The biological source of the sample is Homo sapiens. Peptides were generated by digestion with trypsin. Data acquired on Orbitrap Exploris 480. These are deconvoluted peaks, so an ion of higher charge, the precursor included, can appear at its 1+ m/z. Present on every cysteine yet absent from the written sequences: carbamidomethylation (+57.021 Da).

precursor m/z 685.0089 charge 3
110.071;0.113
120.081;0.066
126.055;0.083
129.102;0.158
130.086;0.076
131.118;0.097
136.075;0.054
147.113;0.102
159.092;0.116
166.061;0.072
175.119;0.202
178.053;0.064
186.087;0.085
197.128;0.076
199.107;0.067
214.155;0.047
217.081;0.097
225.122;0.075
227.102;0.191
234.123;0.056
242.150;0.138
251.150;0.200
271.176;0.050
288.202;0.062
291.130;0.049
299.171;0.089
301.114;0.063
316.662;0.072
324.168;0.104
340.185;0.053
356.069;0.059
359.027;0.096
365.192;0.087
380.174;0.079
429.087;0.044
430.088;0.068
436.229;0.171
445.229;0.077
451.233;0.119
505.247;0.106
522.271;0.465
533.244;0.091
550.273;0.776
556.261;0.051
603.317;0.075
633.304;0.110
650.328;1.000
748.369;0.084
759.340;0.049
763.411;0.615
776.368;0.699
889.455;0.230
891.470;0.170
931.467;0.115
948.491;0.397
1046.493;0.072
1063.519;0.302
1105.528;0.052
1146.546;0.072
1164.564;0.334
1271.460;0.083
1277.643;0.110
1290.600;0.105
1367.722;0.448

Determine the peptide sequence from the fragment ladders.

The uncharged mass of the precursor at m/z 685.0089 (3+) is 2052.005 Da.

With water plus a proton (19.018) as the starting point, the y ladder from the C-terminus reads:
y1 175.119: +156.101 = R
y2 288.202: +113.083 = L/I
y3 451.233: +163.031 = M(+31.99)
y4 522.271: +71.038 = A
y5 650.328: +128.057 = Q
y6 763.411: +113.083 = L/I
y7 891.470: +128.059 = Q
y8 948.491: +57.021 = G
y9 1063.519: +115.028 = D
y10 1164.564: +101.045 = T
y11 1277.643: +113.079 = L/I
Step from the final y ion to the whole peptide (MH+): 775.37 = unidentified residues

b series | from N-terminus | start H+ (1.007):
b2 251.150: +250.143 = a mass that would fit H + L/I
b3 365.192: +114.042 = N
b4 436.229: +71.037 = A
b5 550.273: +114.044 = N
b7 776.368: +226.095 = a mass that would fit E + P
b8 889.455: +113.087 = L/I
b10 1105.528: +216.073 = a mass that would fit D + T, or E + S
b12 1290.600: +185.072 = a mass that would fit A + N, or G + Q

The steps fix [250.143 Da]NAN[226.095 Da]LTDGQLQAM(diox)LR, where a mass stands for residues that they leave open. L stands for leucine or isoleucine, which have the same mass.

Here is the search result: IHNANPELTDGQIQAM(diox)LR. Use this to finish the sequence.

Gap 250.143 -> IH (250.143)
Gap 226.095 -> PE (226.095)
Peptide mass: 2052.006 Da (calculated).

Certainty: 90%
Ions assigned: 110.071 is H immonium, 175.119 is y1, 186.087 is internal NA, 199.107 is internal PE-CO, 214.155 is internal QI-CO, 217.081 is internal TD, 227.102 is internal PE, 242.150 is internal QI, 251.150 is b2, 271.176 is y2-NH3, 288.202 is y2, 299.171 is internal GQI, 301.114 is internal DGQ, 324.168 is b6++, 340.185 is internal PEL, 365.192 is b3, 380.174 is b7-NH3++, 436.229 is b4, 445.229 is b8++, 451.233 is y3, 505.247 is y4-NH3, 522.271 is y4, 533.244 is b5-NH3, 550.273 is b5, 556.261 is internal PELTD, 633.304 is y5-NH3, 650.328 is y5, 748.369 is a7, 759.340 is b7-NH3, 763.411 is y6, 776.368 is b7, 889.455 is b8, 891.470 is y7, 931.467 is y8-NH3, 948.491 is y8, 1046.493 is y9-NH3, 1063.519 is y9, 1105.528 is b10, 1146.546 is y10-H2O, 1164.564 is y10, 1277.643 is y11, 1290.600 is b12